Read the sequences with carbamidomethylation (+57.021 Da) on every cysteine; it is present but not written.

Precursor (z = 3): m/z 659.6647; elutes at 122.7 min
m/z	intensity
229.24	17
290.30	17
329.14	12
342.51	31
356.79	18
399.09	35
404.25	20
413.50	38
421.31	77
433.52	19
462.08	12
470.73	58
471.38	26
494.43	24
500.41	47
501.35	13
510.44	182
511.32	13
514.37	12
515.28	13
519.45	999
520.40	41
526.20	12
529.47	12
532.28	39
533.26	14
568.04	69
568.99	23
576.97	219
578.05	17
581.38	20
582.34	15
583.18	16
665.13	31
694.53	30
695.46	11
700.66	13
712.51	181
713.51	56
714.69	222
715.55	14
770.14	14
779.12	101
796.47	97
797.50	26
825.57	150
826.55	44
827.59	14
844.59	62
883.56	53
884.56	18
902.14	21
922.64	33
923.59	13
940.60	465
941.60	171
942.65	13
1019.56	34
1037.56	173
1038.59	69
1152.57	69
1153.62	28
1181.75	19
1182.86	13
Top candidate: ERVDVLLDPGSFVEMDR
Confidence in the match: 99%
Also possible: nothing close
Bond coverage: 10 of 16 | Observed mass: 1975.972 Da | Stretches of unproven order: E1-D4, V5-L6, D8-G10
Labelled peaks: {"404.25": "y3-17", "413.50": "b7^2", "421.31": "y3", "500.41": "b4", "501.35": "b4 13C", "510.44": "b9-18^2 or y9-18^2", "519.45": "y9^2 or b9^2", "532.28": "y4-18", "533.26": "y4-18 13C", "568.04": "y10-18^2", "576.97": "y10^2", "581.38": "b5-18", "665.13": "b12^2", "694.53": "b6-18", "695.46": "b6-18 13C", "712.51": "b6", "713.51": "b6 13C", "714.69": "b13^2", "779.12": "b14^2", "796.47": "y6", "797.50": "y6 13C", "825.57": "b7", "826.55": "b7 13C", "844.59": "b15^2", "883.56": "y7", "884.56": "y7 13C", "902.14": "b16^2", "940.60": "b8 or y8", "1037.56": "y9 or b9", "1152.57": "y10", "1153.62": "y10 13C", "1181.75": "b11", "1182.86": "b11 13C"}

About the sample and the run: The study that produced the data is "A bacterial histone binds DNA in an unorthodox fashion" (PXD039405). Conditions of this sample: organism: Bdellovibrio bacteriovorus; material: cells; extract: sucrose gradient top fraction (soluble cytosolic proteins); method: LTQ Orbitrap Velos, CID, 120 min stepped gradient. The digest was prepared with trypsin. Acquired with CID fragmentation. Fragment tolerance: 0.5 m/z.